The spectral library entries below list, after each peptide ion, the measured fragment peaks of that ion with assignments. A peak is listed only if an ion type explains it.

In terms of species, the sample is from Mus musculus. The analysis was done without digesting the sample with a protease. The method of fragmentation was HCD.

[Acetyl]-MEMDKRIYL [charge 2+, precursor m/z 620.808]
102.056 23 [Imm-E], 104.054 40 [Imm-M], 132.102 11 [y1], 136.076 50 [Imm-Y], 146.064 88 [a1], 174.059 100 [b1], 295.166 28 [y2], 303.102 58 [b2], 346.727 16 [y5++], 417.187 18 [b6++],
469.761 33 [y7++], 525.277 44 [y8-H2O++], 534.283 39 [y8++], 561.352 10 [int KRIY], 564.352 24 [y4], 611.803 11 [parent-H2O++], 692.447 79 [y5], 807.474 53 [y6], 833.366 13 [b6], 938.515 38 [y7],
1049.547 9 [y8-H2O], 1067.558 34 [y8]
Estimated confidence: near certain

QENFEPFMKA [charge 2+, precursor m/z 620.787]
104.053 17 [Imm-M], 120.081 99 [Imm-F], 201.124 23 [y2-NH3], 217.134 20 [int PF-CO], 218.150 93 [y2], 230.114 24 [a2], 234.124 16 [int NF-CO], 240.098 24 [b2-H2O], 241.082 45 [b2-NH3], 245.129 55 [int PF],
258.109 21 [b2], 260.143 45 [int MK], 262.119 10 [int NF], 277.119 16 [int FE], 349.191 35 [y3], 354.141 13 [b3-H2O], 355.125 86 [b3-NH3], 376.169 28 [int PFM], 391.162 11 [int ENF], 496.259 9 [y4],
501.210 11 [b4-H2O], 502.194 25 [b4-NH3], 504.265 22 [int PFMK], 593.312 100 [y5], 611.783 28 [parent-H2O++], 630.253 43 [b5-H2O], 704.345 20 [y6-H2O], 722.355 13 [y6], 869.423 11 [y7], 874.374 31 [b7-H2O],
983.467 16 [y8], 1005.415 17 [b8-H2O]
Estimated confidence: near certain

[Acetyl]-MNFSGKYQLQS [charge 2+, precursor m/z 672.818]
104.054 23 [Imm-M], 120.081 53 [Imm-F], 136.076 31 [Imm-Y], 146.064 44 [a1], 174.059 84 [b1], 216.098 57 [y2-H2O], 217.082 39 [y2-NH3], 234.109 28 [y2], 288.102 100 [b2], 292.130 19 [int FSG],
407.176 15 [a3], 435.171 23 [b3], 805.422 17 [y7-H2O], 823.433 14 [y7], 910.465 26 [y8], 998.443 17 [b8]
Estimated confidence: near certain